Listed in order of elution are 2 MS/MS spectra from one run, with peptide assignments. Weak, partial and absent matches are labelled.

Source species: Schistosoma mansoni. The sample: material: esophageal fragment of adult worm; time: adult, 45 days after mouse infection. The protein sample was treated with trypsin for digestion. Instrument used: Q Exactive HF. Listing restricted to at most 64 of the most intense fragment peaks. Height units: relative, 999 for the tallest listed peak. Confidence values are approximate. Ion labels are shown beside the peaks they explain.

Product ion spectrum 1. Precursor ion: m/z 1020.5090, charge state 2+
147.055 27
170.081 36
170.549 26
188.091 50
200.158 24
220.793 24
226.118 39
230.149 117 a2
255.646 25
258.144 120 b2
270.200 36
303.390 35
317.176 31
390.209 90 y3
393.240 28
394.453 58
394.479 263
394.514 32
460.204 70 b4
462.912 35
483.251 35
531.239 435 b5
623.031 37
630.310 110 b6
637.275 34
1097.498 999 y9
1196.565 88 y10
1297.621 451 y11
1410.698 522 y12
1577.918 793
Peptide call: (+57.02)-TVSDAVITVPAYFNDSQR
Confidence in the match: 0.40

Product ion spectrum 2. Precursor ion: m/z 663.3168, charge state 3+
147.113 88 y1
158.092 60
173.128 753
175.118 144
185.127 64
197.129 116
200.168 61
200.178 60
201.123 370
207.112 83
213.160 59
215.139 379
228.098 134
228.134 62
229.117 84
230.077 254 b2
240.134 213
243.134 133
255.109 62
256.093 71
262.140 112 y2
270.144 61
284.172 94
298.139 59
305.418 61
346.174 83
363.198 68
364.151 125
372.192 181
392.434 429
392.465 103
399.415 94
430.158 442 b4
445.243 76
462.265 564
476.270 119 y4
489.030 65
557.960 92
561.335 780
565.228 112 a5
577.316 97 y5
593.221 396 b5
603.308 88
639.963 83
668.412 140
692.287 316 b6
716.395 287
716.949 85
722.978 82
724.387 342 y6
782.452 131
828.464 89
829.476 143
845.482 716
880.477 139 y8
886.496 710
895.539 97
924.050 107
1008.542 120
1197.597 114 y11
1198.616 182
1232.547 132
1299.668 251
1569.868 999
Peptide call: (+57.02)-DGAEYVVESTGVFTTIDK
Confidence in the match: 0.40